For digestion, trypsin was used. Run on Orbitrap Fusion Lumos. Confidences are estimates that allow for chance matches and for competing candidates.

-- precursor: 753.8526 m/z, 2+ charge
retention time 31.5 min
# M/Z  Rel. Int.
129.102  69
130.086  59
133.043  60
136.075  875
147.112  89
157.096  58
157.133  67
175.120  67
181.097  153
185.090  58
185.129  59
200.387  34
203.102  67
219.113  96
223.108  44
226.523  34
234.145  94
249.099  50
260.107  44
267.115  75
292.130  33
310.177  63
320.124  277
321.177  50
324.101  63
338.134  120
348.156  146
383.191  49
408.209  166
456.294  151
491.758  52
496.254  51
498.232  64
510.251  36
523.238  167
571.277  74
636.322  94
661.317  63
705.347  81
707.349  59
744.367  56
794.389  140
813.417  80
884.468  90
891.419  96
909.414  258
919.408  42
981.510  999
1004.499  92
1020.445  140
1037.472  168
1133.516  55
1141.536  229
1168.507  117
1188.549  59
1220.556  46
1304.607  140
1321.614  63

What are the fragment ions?
175.120  y1
456.294  y4
813.417  y7
884.468  y8
981.510  y9
1141.536  y10
571.277  y10(2+)
1304.607  y11
203.102  b2
185.090  b2-18
348.156  b3-18
157.133  int IA-28
185.129  int IA
324.101  int YC[Carbamidomethyl]
133.043  Imm-C(cam)
136.075  Imm-Y

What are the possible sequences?
TTYC[Carbamidomethyl]PANNEPIAR 0.99